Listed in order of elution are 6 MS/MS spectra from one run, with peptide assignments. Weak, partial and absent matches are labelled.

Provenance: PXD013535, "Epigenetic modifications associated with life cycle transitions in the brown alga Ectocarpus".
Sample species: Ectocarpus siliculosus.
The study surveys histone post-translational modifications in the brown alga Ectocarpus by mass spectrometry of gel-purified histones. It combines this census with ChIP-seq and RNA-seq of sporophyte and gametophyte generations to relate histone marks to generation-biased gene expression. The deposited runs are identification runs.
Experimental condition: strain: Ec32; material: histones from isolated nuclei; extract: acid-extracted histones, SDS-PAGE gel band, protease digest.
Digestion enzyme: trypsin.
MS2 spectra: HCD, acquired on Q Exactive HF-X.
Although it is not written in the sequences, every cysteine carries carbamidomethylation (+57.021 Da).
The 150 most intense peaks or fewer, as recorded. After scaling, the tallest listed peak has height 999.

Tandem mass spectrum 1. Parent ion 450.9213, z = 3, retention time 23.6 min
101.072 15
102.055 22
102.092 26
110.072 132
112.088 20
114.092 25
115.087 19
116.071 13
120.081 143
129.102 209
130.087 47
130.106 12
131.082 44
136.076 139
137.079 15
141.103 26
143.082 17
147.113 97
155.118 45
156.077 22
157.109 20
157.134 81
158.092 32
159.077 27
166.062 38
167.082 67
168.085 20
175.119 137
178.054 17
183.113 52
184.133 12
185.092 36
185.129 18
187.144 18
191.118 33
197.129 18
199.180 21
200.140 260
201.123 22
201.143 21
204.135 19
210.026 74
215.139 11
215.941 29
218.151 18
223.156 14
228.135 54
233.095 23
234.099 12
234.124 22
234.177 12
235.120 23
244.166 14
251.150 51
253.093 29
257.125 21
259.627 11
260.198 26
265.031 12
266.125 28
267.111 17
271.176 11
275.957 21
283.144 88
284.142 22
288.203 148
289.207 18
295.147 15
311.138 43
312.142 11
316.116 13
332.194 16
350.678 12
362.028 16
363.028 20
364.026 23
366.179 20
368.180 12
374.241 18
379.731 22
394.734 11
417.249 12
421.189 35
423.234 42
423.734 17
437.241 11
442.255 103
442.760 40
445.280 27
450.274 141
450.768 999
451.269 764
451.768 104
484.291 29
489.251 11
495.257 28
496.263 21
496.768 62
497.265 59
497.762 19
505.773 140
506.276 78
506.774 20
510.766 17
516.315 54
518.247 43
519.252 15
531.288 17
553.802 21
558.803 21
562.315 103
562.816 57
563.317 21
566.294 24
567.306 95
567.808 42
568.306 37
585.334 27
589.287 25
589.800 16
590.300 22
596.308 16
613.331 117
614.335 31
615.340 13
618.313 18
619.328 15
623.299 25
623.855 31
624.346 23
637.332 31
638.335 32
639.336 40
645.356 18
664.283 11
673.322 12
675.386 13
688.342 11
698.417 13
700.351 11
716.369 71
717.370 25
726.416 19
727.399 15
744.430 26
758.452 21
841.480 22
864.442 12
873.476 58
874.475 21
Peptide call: TLLM[+15.9949]DVLVGQSR at M+3 (doubtful, 25%)
Fragment assignments: y1 = 175.119; y7 = 758.452; y7²⁺ = 379.731; y8 = 873.476; y8²⁺ = 437.241; y9²⁺ = 510.766; y10²⁺ = 567.306; y11²⁺ = 623.855; b2 = 215.139; y1-H2O = 157.109; y1-NH3 = 158.092; y10-NH3²⁺ = 558.803; b2-H2O = 197.129; a2 = 187.144; imm. Q = 101.072; imm. R-NH3 = 112.088; y10²⁺ M+1 = 567.808; y10²⁺ M+2 = 568.306; y8 M+1 = 874.475

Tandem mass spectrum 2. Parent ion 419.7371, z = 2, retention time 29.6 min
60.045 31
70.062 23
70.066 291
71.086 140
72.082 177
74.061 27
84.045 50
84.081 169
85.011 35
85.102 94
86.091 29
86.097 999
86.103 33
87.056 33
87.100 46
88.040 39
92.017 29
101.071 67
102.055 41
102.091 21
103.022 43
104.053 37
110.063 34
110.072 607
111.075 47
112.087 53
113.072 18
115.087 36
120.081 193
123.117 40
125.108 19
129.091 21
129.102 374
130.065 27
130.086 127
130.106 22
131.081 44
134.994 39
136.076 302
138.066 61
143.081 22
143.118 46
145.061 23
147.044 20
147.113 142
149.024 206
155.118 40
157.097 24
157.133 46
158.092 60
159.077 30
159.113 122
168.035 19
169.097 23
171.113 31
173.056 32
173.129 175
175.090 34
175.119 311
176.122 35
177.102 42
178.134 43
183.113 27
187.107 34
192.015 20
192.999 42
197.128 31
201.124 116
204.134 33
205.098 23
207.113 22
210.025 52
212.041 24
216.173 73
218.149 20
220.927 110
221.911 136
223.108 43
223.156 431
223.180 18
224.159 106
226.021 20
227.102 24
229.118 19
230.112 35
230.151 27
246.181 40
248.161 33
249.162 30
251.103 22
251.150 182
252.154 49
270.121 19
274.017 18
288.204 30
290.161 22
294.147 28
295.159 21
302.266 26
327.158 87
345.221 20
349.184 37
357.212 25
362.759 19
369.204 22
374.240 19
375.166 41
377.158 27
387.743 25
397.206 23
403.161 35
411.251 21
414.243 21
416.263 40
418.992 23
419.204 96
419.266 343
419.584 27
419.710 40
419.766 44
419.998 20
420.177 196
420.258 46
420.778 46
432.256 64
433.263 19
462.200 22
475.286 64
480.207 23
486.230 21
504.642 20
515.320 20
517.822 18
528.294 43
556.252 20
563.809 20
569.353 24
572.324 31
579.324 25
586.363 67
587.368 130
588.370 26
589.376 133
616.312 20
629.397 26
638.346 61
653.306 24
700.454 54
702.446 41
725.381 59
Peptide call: LSYTQVK (leaning, 70%)
Fragment assignments: y1 = 147.113; y2 = 246.181; y3 = 374.240; y4 = 475.286; y5 = 638.346; y6 = 725.381; b2 = 201.124; y1-H2O = 129.102; y1-NH3 = 130.086; y3-NH3 = 357.212; b2-H2O = 183.113; a2 = 173.129; internal-SYTQ = 480.207; imm. S = 60.045; imm. V = 72.082; imm. T = 74.061; imm. Q-NH3 = 84.045; imm. K-NH3 = 84.081; imm. L/I = 86.097; imm. Q = 101.071; imm. Y = 136.076; imm. L/I M+1 = 87.100; y1-H2O M+1 = 130.106

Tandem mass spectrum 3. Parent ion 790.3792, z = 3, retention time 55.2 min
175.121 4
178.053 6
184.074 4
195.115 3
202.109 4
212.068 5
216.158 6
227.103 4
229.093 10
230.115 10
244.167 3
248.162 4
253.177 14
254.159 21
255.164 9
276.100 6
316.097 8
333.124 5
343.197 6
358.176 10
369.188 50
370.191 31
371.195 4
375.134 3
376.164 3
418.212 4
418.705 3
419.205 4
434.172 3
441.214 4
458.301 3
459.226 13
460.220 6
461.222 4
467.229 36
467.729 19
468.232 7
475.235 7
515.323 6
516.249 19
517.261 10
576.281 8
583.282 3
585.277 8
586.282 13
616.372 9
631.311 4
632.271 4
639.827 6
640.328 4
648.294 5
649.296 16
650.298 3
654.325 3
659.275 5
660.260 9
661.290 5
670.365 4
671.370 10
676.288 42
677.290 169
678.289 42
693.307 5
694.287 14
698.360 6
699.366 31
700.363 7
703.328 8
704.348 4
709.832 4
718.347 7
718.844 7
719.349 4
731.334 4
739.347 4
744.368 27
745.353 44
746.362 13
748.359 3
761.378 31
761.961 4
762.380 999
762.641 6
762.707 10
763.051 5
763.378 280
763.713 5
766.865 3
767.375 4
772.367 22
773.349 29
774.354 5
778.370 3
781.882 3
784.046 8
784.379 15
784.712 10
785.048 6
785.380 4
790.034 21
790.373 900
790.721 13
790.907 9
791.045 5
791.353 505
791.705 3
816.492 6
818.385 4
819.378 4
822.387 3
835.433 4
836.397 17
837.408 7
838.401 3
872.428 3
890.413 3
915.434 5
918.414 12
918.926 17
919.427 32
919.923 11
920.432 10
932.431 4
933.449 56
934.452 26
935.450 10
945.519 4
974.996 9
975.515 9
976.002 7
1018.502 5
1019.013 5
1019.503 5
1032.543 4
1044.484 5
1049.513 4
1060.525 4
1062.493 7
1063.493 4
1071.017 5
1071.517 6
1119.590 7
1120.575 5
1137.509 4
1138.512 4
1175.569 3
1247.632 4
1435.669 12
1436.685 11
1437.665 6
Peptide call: QGM[+15.9949]SPEEAFKQ[+0.9840]SSESITGPITK (doubtful, 25%) / GGEGKSRGFGFVNFEEHESAVK at M+1 (doubtful, 10%) / Q[+0.9840]GM[+15.9949]SPEEAFKQSSESITGPITK (doubtful, 5%)
Fragment assignments (best match): y2 = 248.162; y4 = 458.301; y5 = 515.323; y6 = 616.372; y8 = 816.492; y9 = 945.519; y10 = 1032.543; y11 = 1119.590; b3 = 333.124; b3-NH3 = 316.097; precursor-H2O³⁺ = 784.379; precursor³⁺ = 790.373; precursor-H2O³⁺ M+1 = 784.712; precursor-H2O³⁺ M+2 = 785.048; precursor-H2O³⁺ M+3 = 785.380

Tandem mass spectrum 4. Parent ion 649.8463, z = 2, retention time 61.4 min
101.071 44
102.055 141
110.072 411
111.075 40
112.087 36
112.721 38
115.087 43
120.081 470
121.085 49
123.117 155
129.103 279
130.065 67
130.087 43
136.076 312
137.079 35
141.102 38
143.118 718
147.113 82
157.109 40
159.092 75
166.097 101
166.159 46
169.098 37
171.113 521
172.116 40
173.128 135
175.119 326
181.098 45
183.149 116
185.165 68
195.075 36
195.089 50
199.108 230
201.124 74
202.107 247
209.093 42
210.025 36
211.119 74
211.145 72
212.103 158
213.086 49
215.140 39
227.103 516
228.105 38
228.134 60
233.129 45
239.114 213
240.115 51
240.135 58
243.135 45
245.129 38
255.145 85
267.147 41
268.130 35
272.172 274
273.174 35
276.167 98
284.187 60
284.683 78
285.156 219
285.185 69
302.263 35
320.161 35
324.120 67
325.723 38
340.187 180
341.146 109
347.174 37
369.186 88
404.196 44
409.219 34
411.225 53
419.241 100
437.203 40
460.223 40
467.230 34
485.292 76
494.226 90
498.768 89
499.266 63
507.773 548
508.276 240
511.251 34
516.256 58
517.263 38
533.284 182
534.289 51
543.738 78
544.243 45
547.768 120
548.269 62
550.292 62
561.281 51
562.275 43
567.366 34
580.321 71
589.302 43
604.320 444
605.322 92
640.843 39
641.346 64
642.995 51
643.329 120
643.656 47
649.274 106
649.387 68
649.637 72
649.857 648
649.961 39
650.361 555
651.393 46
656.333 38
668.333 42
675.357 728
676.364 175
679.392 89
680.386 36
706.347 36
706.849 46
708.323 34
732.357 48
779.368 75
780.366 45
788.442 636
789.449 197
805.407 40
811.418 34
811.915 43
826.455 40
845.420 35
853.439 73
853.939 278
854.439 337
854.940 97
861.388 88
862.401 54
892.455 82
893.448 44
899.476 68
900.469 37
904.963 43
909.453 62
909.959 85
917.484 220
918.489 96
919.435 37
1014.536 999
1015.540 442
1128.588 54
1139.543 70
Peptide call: GLNPELAANFPR (confident, 99%)
Fragment assignments: y1 = 175.119; y2 = 272.172; y3 = 419.241; y4 = 533.284; y5 = 604.320; y6 = 675.357; y7 = 788.442; y8 = 917.484; y9 = 1014.536; y9²⁺ = 507.773; y10 = 1128.588; b2 = 171.113; b3 = 285.156; b5 = 511.251; y1-H2O = 157.109; y2-NH3 = 255.145; y4-NH3 = 516.256; y8-H2O = 899.476; y9-H2O²⁺ = 498.768; b3-H2O = 267.147; b3-NH3 = 268.130; b5-NH3 = 494.226; a2 = 143.118; precursor-H2O²⁺ = 640.843; internal-PE-CO = 199.108; internal-PE-H2O = 209.093; internal-NP = 212.103; internal-EL-CO = 215.140; internal-PE = 227.103; internal-LN = 228.134; internal-EL = 243.135; internal-FP = 245.129; internal-PEL = 340.187; internal-NPE = 341.146; internal-AANF = 404.196; internal-PELA = 411.225; imm. E = 102.055; imm. R-NH3 = 112.087; imm. F = 120.081; imm. F M+1 = 121.085; b2 M+1 = 172.116; internal-PE M+1 = 228.105; y2 M+1 = 273.174; y9-H2O²⁺ M+1 = 499.266; y9²⁺ M+1 = 508.276; y4-NH3 M+1 = 517.263; y4 M+1 = 534.289; y5 M+1 = 605.322; y6 M+1 = 676.364; y7 M+1 = 789.449; y8 M+1 = 918.489; y9 M+1 = 1015.540

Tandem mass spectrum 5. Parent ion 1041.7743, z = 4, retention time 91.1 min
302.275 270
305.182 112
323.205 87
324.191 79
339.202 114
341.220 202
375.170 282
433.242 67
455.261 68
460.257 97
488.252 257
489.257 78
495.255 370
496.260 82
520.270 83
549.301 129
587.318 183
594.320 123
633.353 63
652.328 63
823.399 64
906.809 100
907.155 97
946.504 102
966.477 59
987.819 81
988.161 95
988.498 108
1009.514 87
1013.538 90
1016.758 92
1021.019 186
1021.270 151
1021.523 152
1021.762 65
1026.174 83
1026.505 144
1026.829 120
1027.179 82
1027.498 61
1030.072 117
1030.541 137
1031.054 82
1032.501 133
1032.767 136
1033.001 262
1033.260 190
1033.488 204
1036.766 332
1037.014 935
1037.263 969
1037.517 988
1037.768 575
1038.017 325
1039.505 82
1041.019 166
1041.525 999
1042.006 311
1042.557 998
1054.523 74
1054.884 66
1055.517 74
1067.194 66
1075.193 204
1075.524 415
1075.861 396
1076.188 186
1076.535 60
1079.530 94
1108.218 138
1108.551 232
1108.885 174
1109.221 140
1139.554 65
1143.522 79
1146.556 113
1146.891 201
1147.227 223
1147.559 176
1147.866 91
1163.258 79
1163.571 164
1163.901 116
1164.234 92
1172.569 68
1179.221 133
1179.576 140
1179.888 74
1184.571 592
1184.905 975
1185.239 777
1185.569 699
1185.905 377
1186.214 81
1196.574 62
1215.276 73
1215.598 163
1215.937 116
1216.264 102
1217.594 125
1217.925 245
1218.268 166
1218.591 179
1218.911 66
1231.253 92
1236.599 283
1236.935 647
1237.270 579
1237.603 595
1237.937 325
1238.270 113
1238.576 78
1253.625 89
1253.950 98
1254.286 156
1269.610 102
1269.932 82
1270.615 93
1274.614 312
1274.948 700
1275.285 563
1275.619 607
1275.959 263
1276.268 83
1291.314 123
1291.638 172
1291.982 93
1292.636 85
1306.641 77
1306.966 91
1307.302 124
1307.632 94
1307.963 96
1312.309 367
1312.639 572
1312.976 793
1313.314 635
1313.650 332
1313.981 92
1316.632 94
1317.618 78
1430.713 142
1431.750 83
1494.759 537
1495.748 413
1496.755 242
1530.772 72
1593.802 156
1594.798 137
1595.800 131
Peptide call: QVLNGVNDVFDEDTQRGTDLIIRNM[+15.9949]LQDALELSQASK at M+2 (leaning, 80%)
Fragment assignments: y3 = 305.182; y4 = 433.242; y5 = 520.270; y6 = 633.353; y9 = 946.504; y18²⁺ = 1030.072; y26³⁺ = 987.819; y27³⁺ = 1026.174; y28³⁺ = 1075.193; y29³⁺ = 1108.218; y30³⁺ = 1146.556; y31³⁺ = 1184.571; y32³⁺ = 1217.594; y33³⁺ = 1236.599; y34³⁺ = 1274.614; y35³⁺ = 1312.309; b3 = 341.220; b4 = 455.261; b25²⁺ = 1430.713; y11-NH3 = 1172.569; b3-H2O = 323.205; b3-NH3 = 324.191; b5-NH3 = 495.255; b6-NH3 = 594.320; b8-NH3 = 823.399; precursor-H2O⁴⁺ = 1036.766; precursor-NH3⁴⁺ = 1037.014; internal-NM[+15.9949]L = 375.170; b5-NH3 M+1 = 496.260; y26³⁺ M+1 = 988.161; y26³⁺ M+2 = 988.498; y27³⁺ M+1 = 1026.505; precursor-NH3⁴⁺ M+1 = 1037.263; precursor-NH3⁴⁺ M+2 = 1037.517; precursor-NH3⁴⁺ M+3 = 1037.768; y28³⁺ M+1 = 1075.524; y28³⁺ M+2 = 1075.861; y28³⁺ M+3 = 1076.188; y29³⁺ M+1 = 1108.551; y29³⁺ M+2 = 1108.885; y29³⁺ M+3 = 1109.221; y30³⁺ M+1 = 1146.891; y30³⁺ M+2 = 1147.227; y30³⁺ M+3 = 1147.559; y31³⁺ M+1 = 1184.905; y31³⁺ M+2 = 1185.239; y31³⁺ M+3 = 1185.569; y32³⁺ M+1 = 1217.925; y32³⁺ M+2 = 1218.268; y33³⁺ M+1 = 1236.935; y33³⁺ M+2 = 1237.270; y33³⁺ M+3 = 1237.603; y34³⁺ M+1 = 1274.948; y34³⁺ M+2 = 1275.285; y34³⁺ M+3 = 1275.619; y35³⁺ M+1 = 1312.639; y35³⁺ M+2 = 1312.976; y35³⁺ M+3 = 1313.314

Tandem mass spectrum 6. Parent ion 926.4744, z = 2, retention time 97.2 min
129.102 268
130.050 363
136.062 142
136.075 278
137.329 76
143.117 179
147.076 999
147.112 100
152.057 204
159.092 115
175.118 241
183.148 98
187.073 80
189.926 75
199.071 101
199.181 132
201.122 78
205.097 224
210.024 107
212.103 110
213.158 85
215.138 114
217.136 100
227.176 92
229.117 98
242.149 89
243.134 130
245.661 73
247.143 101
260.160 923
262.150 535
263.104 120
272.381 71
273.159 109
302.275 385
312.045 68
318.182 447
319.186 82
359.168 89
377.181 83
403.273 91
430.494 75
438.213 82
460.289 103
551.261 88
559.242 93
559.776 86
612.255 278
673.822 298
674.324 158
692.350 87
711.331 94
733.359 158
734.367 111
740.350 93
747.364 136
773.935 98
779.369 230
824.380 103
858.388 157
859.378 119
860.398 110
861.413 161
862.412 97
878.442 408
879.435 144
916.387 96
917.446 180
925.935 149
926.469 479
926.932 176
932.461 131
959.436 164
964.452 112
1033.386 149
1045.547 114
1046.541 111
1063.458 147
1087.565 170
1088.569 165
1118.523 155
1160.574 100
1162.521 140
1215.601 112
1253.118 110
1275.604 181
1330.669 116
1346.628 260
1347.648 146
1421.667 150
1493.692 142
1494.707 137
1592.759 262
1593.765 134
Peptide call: FGLLGEDEKELDFVLQ (confident, 99%)
Fragment assignments: y1 = 147.076; y2 = 260.160; y12 = 1421.667; y12²⁺ = 711.331; b2 = 205.097; b3 = 318.182; b8 = 861.413; b10 = 1118.523; b10²⁺ = 559.776; b12 = 1346.628; b12²⁺ = 673.822; b13 = 1493.692; b13²⁺ = 747.364; b14 = 1592.759; y1-NH3 = 130.050; y2-H2O = 242.149; y2-NH3 = 243.134; y11-NH3 = 1347.648; b10-NH3²⁺ = 551.261; precursor-H2O²⁺ = 917.446; precursor²⁺ = 926.469; b3 M+1 = 319.186; b12²⁺ M+1 = 674.324; b8 M+1 = 862.412; b13 M+1 = 1494.707; b14 M+1 = 1593.765